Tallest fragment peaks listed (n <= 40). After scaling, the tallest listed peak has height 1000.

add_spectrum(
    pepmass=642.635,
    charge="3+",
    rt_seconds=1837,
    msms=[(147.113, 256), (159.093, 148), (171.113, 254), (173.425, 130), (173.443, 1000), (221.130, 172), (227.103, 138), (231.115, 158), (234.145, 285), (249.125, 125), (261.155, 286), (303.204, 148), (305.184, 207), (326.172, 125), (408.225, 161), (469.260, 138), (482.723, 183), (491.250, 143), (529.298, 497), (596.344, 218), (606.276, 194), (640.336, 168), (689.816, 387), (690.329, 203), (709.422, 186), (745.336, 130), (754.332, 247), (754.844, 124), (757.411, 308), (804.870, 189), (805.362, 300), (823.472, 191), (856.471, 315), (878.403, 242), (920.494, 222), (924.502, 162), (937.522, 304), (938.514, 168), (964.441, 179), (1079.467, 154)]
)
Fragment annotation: 147.113: y1 +K | 234.145: y2 +S | 305.184: y3 +A | 491.250: y5 +GE | 606.276: y6 +D | 964.441: y9 +SRN[Deamidated] | 482.723: y9 2+ | 1079.467: y10 +D | 689.816: y12 2+ +WL | 754.332: y13 2+ +E | 804.870: y14 2+ +T | 878.403: y15 2+ +F | 171.113: b2 +AV | 745.336: y13-H2O 2+ | 159.093: immonium W
Plausible peptides:
* AVFTEWLDSRN[Deamidated]DGEASK: 98%
Mods: deamidation on N11
Molecular formula: C83H124N22O31
Explained intensity: 35%
Backbone bonds with an ion: 11 of 16
Protein: Pyruvate:ferredoxin oxidoreductase (pfo, Q183B6)
Protein positions: 911-927
Protein's organism: Clostridioides difficile

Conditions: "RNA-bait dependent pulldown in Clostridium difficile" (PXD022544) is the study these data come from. Species sampled: Clostridioides difficile 630. RNA-binding proteins of Clostridium difficile strain 630 were captured from cell lysate with biotinylated bait RNAs on streptavidin beads and identified by mass spectrometry. Sample details: strain: 630; material: cell lysate; extract: RNA-bait pull-down eluate (streptavidin beads). The enzyme used for digestion was trypsin. MS2 spectra: HCD, acquired on Orbitrap Fusion.